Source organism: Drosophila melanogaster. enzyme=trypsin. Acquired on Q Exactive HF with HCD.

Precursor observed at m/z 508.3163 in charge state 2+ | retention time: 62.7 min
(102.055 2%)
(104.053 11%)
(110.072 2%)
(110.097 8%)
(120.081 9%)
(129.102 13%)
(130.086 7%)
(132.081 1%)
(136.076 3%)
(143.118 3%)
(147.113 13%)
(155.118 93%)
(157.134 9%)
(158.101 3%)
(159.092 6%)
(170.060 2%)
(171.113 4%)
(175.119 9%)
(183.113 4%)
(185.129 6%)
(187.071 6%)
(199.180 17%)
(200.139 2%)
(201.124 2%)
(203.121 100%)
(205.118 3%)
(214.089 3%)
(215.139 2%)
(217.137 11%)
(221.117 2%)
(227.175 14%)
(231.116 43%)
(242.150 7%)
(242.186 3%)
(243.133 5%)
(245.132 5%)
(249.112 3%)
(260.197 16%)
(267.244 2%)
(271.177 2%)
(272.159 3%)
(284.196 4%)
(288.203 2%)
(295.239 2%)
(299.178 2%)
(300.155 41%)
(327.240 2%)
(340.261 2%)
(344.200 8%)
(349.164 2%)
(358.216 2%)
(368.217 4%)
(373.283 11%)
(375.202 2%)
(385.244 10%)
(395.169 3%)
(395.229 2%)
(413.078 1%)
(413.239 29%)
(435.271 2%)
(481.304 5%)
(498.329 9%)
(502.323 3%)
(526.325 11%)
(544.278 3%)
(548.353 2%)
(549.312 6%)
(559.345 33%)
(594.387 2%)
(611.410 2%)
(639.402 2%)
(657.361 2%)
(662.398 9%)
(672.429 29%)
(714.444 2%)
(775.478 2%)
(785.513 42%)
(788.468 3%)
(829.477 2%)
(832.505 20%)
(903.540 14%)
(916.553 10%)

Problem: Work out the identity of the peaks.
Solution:
  147.113 y1
  260.197 y2
  373.283 y3
  502.323 y4
  559.345 y5
  672.429 y6
  785.513 y7
  916.553 y8
  231.116 b2
  344.200 b3
  129.102 y1-H2O
  130.086 y1-NH3
  242.186 y2-H2O
  203.121 a2
  143.118 internal-IG-CO
  171.113 internal-IG
  187.071 internal-GE
  199.180 internal-LI-CO
  215.139 internal-EL-CO
  217.137 internal-ML-CO
  227.175 internal-LI
  243.133 internal-EL
  245.132 internal-ML
  284.196 internal-LIG
  300.155 internal-IGE
  358.216 internal-MLI
  413.239 internal-LIGE
  102.055 E immonium
  104.053 M immonium

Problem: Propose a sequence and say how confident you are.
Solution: VMLIGELLK - almost certain, 99%

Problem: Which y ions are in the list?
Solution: y1, y2, y3, y4, y5, y6, y7 and y8.

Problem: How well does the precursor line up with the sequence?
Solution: Referenced to the computed m/z of 508.3146, the error is +3.3 ppm.